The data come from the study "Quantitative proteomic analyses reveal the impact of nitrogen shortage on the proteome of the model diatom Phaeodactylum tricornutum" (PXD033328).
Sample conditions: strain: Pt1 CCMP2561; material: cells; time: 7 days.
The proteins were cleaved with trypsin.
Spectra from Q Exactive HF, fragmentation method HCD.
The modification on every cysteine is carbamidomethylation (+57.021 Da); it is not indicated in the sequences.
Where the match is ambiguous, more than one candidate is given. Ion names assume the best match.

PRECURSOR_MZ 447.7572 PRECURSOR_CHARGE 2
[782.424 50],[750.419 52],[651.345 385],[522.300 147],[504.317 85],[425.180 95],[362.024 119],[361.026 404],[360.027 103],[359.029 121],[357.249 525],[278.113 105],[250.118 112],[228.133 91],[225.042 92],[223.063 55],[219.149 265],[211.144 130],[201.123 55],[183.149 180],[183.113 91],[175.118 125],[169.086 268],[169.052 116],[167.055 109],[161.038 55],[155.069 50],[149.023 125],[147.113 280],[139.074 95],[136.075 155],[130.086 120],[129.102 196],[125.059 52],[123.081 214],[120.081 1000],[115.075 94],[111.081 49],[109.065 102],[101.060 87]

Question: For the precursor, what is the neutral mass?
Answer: 893.500 Da, the result of (m/z minus 1.00728) times 2.

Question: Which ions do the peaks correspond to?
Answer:
| m/z | ion |
|---|---|
| 120.081 | F immonium |
| 129.102 | y1-18 |
| 130.086 | y1-17 |
| 136.075 | Y immonium |
| 147.113 | y1 |
| 228.133 | b2 |
| 357.249 | y3 |
| 425.180 | internal NYF |
| 504.317 | y4 |

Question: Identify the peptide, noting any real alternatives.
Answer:
1) INYFPIK (very likely, 95%)

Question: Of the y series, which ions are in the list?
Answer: y1, y3 and y4.

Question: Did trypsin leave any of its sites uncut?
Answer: No missed cleavages.

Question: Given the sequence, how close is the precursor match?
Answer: With a calculated m/z of 447.7578, the error comes to -1.4 ppm.

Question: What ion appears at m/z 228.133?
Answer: m/z 228.133 is labelled b2, which refers to the first 2 residues (IN), charge 1+.